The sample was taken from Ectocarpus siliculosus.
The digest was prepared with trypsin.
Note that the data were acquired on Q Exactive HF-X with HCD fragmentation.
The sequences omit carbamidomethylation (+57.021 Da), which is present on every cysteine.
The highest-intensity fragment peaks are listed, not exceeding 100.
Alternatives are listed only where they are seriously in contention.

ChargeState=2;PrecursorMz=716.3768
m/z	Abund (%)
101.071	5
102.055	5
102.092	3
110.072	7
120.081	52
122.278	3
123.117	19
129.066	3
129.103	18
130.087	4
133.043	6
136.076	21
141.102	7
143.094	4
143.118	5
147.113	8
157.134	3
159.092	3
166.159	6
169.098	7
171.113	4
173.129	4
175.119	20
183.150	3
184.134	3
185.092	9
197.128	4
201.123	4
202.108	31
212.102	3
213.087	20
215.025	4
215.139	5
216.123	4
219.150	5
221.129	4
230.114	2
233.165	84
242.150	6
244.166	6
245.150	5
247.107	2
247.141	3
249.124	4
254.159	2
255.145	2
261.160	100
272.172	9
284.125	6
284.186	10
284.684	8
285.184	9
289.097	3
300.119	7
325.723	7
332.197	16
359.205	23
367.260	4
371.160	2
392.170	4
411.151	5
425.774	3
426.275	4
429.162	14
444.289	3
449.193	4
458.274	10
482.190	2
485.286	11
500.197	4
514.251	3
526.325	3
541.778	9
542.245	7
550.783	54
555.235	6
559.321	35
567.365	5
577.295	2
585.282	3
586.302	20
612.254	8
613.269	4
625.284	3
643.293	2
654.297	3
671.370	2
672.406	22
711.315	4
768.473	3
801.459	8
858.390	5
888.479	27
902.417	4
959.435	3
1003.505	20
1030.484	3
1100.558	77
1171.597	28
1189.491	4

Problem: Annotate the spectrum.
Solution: 102.055 is immonium E; 120.081 is immonium F; 141.102 is internal AP-CO; 169.098 is internal AP; 173.129 is internal TV-CO; 175.119 is y1+; 185.092 is internal SP; 197.128 is internal IT-H2O; 201.123 is internal TV; 213.087 is internal PD; 215.139 is internal IT; 233.165 is a2+; 254.159 is y2-H2O+; 255.145 is y2-NH3+; 261.160 is b2+; 272.172 is y2+; 284.125 is internal APD; 300.119 is internal PDS; 332.197 is b3+; 359.205 is y3+; 429.162 is internal PDSE; 458.274 is y4+; 541.778 is y10-H2O++; 542.245 is internal PDSEI; 550.783 is y10++; 559.321 is y5+; 577.295 is y11-H2O++; 586.302 is y11++; 643.293 is internal PDSEIT; 672.406 is y6+; 888.479 is y8+; 1003.505 is y9+; 1100.558 is y10+; 1171.597 is y11+

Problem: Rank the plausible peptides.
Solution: FLAPDSEITVSPR
Estimated confidence: near certain, 99%

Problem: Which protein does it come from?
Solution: Photosystem I reaction center subunit III (psaF, D1J7A8), residues 205 to 217.